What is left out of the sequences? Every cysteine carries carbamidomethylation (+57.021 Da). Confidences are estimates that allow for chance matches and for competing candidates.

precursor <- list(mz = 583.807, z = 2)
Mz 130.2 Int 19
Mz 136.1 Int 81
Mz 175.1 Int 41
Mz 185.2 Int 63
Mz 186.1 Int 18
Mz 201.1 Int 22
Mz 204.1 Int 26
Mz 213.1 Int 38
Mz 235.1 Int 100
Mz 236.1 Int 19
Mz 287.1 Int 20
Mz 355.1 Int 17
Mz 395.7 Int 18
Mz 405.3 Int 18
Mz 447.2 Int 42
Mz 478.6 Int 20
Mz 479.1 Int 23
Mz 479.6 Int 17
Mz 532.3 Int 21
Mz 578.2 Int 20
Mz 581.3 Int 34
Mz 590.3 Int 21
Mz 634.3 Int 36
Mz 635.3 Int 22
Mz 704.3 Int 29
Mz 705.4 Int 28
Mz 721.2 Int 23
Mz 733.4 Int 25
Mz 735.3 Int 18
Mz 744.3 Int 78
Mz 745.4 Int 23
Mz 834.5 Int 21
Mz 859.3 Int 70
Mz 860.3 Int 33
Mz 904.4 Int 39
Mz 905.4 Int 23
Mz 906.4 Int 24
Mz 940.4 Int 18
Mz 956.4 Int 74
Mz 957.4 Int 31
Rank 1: YVSITANVDGK
Estimated confidence: 0.90
Modified residues: none
Formula: C51H83N13O18
Calculated mass: 1165.5979 Da
Matched intensity: 20%
Taxon: Trichodesmium erythraeum
Precursor neutral mass: 1165.599 Da
Residues the ladder does not order: Y1-V2, S3-I4, T5-A6, N7-D9, G10-K11
Peak assignments:
204.1  y2 +GK
532.3  y5 +NVD
704.3  y7 +TA
904.4  y9 +SI
130.2  y1-NH3
235.1  a2
905.4  y9 iso1

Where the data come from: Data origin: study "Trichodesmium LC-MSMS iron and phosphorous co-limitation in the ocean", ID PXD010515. Species: Trichodesmium erythraeum IMS101. The sample: strain: IMS101. Digestion enzyme: trypsin. Spectra from Orbitrap Fusion. Fragment tolerance: 0.5 m/z.